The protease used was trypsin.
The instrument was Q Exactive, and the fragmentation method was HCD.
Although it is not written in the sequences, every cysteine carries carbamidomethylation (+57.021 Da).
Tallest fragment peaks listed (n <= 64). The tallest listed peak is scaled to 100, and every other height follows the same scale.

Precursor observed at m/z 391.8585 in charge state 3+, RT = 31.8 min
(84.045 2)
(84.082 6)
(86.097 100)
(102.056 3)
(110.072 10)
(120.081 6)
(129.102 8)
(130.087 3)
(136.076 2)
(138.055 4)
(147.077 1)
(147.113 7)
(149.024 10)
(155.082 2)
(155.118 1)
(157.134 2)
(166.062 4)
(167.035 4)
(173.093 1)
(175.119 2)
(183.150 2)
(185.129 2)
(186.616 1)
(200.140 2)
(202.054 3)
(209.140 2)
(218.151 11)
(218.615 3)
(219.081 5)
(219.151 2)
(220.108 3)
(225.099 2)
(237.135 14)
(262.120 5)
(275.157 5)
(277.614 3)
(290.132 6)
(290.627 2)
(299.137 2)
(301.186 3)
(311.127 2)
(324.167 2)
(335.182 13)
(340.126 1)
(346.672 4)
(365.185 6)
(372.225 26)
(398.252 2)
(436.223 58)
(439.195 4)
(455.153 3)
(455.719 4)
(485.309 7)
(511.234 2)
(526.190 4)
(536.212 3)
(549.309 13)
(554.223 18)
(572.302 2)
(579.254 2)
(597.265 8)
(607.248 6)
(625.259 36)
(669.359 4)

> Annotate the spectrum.
imm(K-NH3)	84.08
imm(L/I)	86.10
imm(H)	110.07
y1-H2O	129.10
y1-NH3	130.09
y1	147.11
AI-CO internal	157.13
AI internal	185.13
y4-CH4SO++	186.62
y2-H2O	200.14
a2	209.14
y2	218.15
y4++	218.62
AM[+15.9949] internal	219.08
y2 isotope	219.15
HS internal	225.10
b2	237.14
y5++	275.16
b5++	277.61
y3-CH4SO	301.19
b3	324.17
HSD internal	340.13
y3	365.19
y4-CH4SO	372.23
y4	436.22
b4	439.20
HSDD internal	455.15
y5-CH4SO	485.31
b5-H2O	536.21
y5	549.31
b5	554.22
a6	597.27
b6-H2O	607.25
b6	625.26

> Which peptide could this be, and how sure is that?
1. VHSDDAIAM[+15.9949]AK	firm

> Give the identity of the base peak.
m/z: 86.097 | Ion: imm(L/I) | Description: the immonium ion of leucine or isoleucine

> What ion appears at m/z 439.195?
m/z 439.195 corresponds to b4, i.e. the first 4 residues (VHSD), charge 1+.

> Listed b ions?
b2, b3, b4, b5 and b6.